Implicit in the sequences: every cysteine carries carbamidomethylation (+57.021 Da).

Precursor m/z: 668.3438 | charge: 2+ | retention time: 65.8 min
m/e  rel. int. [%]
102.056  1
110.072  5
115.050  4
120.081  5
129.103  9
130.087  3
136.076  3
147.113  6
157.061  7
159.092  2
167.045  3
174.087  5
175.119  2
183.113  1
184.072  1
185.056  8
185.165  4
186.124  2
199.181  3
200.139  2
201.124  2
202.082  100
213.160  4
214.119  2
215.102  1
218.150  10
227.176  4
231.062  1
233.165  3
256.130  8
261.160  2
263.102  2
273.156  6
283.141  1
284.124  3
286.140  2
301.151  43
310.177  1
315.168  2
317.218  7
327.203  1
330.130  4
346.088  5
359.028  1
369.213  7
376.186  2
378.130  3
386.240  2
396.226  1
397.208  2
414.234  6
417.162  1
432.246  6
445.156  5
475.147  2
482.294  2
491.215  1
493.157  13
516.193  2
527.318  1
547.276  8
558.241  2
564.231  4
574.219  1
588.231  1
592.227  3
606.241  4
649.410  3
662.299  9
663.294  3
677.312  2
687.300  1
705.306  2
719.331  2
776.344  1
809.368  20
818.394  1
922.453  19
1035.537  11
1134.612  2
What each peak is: 120.081 = imm F; 129.103 = y1-18; 130.087 = y1-17; 147.113 = y1; 174.087 = a2; 184.072 = b2-18; 185.056 = b2-17; 185.165 = int. VL-28; 186.124 = int. NV-28; 199.181 = int. LL-28; 200.139 = y2-18; 201.124 = y2-17; 202.082 = b2; 213.160 = int. VL; 214.119 = int. NV; 215.102 = int. DV; 218.150 = y2; 227.176 = int. LL; 231.062 = int. DD; 233.165 = int. LF-28; 261.160 = int. LF; 263.102 = int. FD; 273.156 = a3; 283.141 = b3-18; 284.124 = b3-17; 286.140 = int. DVA; 301.151 = b3; 317.218 = y3; 327.203 = int. NVL; 330.130 = int. DDV; 346.088 = int. DDD; 376.186 = int. LFD; 378.130 = int. FDD; 386.240 = a4; 396.226 = b4-18; 397.208 = b4-17; 414.234 = b4; 432.246 = y4; 445.156 = int. DDDV; 491.215 = int. LFDD; 493.157 = int. FDDD; 527.318 = b5; 547.276 = y5; 662.299 = y6; 809.368 = y7; 922.453 = y8; 1035.537 = y9; 1134.612 = y10
Likeliest peptide: SNVLLFDDDVAK (99%)
Molecular formula: C59H94N14O21
Precursor error: +0.9 ppm
Backbone bonds with an ion: 10 of 11
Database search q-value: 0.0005
Peptide ends: one end was not made by the enzyme

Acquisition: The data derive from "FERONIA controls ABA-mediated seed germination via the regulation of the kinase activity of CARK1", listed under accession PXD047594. Sample organism: Arabidopsis thaliana. IP pull-down proteins on beads denatured in GdmCl, filter-aided trypsin digestion (10 kDa), C18 stage-tip desalting; nanoLC C18 90 min gradient on Q Exactive HF-X, positive DDA top-20 HCD. Recorded for this sample: material: immunoprecipitated protein; extract: immunoprecipitation, tryptic digest. Digest: trypsin. Acquired with HCD fragmentation.